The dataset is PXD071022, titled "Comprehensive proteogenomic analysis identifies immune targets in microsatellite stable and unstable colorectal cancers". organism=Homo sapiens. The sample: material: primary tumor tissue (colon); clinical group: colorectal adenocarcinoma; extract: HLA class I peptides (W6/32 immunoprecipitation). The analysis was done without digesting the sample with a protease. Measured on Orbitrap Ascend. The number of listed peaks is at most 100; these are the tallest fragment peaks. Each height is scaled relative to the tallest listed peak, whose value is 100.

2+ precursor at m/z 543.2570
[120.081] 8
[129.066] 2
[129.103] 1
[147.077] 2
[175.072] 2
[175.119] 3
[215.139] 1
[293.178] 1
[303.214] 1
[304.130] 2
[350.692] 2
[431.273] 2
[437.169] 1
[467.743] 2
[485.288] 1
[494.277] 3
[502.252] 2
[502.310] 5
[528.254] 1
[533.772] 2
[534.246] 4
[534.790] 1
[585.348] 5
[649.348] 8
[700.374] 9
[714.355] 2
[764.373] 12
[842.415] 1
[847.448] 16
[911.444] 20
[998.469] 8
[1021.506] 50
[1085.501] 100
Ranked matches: {"SSFDM[Oxidation]AQKR": "high, 99%"}
Formula: C44H72N14O16S
Intensity explained: 74%
Cleavages seen: 8 of 8
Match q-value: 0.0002
Source protein: Regulator of G-protein signaling 5 (RGS5, O15539)
Residues: 149-157
Taxon: Homo sapiens
Order taken from the database: none
Labelled peaks:
- 120.081: immonium F
- 147.077: a2
- 175.072: b2
- 175.119: y1
- 303.214: y2
- 304.130: b3-H2O
- 431.273: y3
- 437.169: b4
- 485.288: y4-NH3
- 502.310: y4
- 534.246: prec-H2O 2+
- 585.348: y5-CH4SO
- 649.348: y5
- 700.374: y6-CH4SO
- 764.373: y6
- 847.448: y7-CH4SO
- 911.444: y7
- 998.469: y8
- 1085.501: prec